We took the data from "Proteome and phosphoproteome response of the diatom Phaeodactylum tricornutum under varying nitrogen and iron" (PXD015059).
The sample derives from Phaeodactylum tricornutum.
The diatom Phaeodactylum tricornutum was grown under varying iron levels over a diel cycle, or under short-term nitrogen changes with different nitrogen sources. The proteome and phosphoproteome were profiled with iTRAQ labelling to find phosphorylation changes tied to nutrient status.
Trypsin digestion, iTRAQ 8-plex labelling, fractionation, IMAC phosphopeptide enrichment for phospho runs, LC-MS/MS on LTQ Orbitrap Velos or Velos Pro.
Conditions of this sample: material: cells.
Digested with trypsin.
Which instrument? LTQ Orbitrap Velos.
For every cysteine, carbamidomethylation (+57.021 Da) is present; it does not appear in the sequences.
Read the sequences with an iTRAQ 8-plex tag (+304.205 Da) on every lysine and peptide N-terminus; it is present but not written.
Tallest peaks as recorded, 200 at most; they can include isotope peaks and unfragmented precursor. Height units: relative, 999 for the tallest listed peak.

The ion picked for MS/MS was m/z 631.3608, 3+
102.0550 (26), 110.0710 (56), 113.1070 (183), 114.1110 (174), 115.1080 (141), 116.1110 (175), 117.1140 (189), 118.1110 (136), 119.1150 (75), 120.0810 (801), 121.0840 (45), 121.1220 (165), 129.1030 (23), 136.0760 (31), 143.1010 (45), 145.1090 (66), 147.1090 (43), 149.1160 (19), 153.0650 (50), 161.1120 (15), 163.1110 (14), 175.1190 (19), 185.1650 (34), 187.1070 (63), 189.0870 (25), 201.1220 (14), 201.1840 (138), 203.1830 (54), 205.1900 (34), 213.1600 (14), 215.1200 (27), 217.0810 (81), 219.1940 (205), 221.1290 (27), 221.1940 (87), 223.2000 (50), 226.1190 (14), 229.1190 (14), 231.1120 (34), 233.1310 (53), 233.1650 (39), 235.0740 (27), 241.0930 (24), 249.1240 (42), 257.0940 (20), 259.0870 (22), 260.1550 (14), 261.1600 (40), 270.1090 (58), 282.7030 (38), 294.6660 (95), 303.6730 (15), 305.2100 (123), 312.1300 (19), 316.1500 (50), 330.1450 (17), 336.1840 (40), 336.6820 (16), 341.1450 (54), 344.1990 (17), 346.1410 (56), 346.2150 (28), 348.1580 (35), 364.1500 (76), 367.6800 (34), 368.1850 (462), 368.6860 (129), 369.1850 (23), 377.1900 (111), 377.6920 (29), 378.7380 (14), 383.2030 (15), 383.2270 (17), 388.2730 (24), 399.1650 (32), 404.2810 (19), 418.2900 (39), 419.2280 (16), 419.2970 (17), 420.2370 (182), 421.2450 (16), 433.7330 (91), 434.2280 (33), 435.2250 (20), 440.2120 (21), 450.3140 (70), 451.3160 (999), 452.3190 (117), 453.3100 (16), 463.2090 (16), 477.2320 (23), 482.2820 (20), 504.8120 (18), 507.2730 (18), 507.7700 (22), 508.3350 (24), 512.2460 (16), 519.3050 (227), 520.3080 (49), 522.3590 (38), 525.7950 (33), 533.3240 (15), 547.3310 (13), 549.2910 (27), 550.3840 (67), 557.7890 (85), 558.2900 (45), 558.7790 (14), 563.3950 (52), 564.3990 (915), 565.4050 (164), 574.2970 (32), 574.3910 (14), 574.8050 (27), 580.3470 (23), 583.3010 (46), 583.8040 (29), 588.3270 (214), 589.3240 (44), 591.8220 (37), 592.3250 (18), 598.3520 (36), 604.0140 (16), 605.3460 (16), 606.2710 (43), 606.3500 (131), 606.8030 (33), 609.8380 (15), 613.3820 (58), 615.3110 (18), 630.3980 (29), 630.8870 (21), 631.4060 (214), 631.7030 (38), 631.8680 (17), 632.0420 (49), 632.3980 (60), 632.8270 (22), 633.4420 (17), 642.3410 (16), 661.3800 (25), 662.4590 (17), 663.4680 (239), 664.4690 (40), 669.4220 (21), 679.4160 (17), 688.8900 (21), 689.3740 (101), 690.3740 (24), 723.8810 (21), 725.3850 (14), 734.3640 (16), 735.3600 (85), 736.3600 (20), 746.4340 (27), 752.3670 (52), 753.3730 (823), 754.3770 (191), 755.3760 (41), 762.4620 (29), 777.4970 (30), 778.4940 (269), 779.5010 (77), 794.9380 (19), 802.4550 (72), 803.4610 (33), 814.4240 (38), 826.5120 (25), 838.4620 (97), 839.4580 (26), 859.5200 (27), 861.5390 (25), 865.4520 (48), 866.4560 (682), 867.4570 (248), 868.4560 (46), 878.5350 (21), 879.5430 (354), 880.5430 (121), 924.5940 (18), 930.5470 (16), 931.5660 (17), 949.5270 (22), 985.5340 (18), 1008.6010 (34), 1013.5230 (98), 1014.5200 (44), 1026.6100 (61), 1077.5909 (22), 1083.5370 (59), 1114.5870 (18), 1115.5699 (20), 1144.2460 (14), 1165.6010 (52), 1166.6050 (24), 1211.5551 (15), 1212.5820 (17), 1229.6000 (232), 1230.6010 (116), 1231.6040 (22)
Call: DVSM[+15.9949]LFTDVLK (prob. 99%)
Chemical formula: C71[13C]14H142N18[15N]2O25S
Calculated mass: 1891.0586 Da
Error: +1.0 ppm
Explained intensity: 61%
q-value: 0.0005
Protein: Beta-adaptin appendage C-terminal subdomain domain-containing protein (PtAP1/2beta, B7S4C6)
Location: 51-61
Species: Phaeodactylum tricornutum
Order not fixed by the main ion series: S3-M4
Fragment ions:
m/z 451.3160: y1
m/z 564.3990: y2
m/z 282.7030: y2^2
m/z 663.4680: y3
m/z 778.4940: y4
m/z 879.5430: y5
m/z 1026.6100: y6
m/z 420.2370: b1
m/z 519.3050: b2
m/z 753.3730: b4
m/z 866.4560: b5
m/z 1013.5230: b6
m/z 1229.6000: b8
m/z 861.5390: y5-H2O
m/z 1008.6010: y6-H2O
m/z 588.3270: b3-H2O
m/z 689.3740: b4-CH4SO
m/z 735.3600: b4-H2O
m/z 802.4550: b5-CH4SO
m/z 949.5270: b6-CH4SO
m/z 1165.6010: b8-CH4SO
m/z 838.4620: a5
m/z 985.5340: a6
m/z 185.1650: internal VL-CO
m/z 187.1070: internal VS
m/z 189.0870: internal TD-CO
m/z 213.1600: internal VL
m/z 217.0810: internal TD
m/z 221.1290: internal FT-CO
m/z 231.1120: internal FT-H2O
m/z 233.1650: internal LF-CO
m/z 235.0740: internal SM[+15.9949]
m/z 249.1240: internal FT
m/z 261.1600: internal LF
m/z 316.1500: internal TDV
m/z 330.1450: internal SM[+15.9949]L-H2O
m/z 346.1410: internal FTD-H2O
m/z 348.1580: internal SM[+15.9949]L
m/z 364.1500: internal FTD
m/z 477.2320: internal LFTD
m/z 305.2100: whole tag
m/z 113.1070: reporter ion
m/z 114.1110: reporter ion
m/z 115.1080: reporter ion
m/z 116.1110: reporter ion
m/z 117.1140: reporter ion
m/z 118.1110: reporter ion
m/z 119.1150: reporter ion
m/z 121.1220: reporter ion
m/z 452.3190: y1 M+1
m/z 520.3080: b2 M+1
m/z 565.4050: y2 M+1
m/z 664.4690: y3 M+1
m/z 690.3740: b4-CH4SO M+1
m/z 736.3600: b4-H2O M+1
m/z 754.3770: b4 M+1
m/z 755.3760: b4 M+2
m/z 779.5010: y4 M+1
m/z 803.4610: b5-CH4SO M+1
m/z 839.4580: a5 M+1
m/z 867.4570: b5 M+1
m/z 868.4560: b5 M+2
m/z 880.5430: y5 M+1
m/z 1014.5200: b6 M+1
m/z 1166.6050: b8-CH4SO M+1
m/z 1230.6010: b8 M+1
m/z 1231.6040: b8 M+2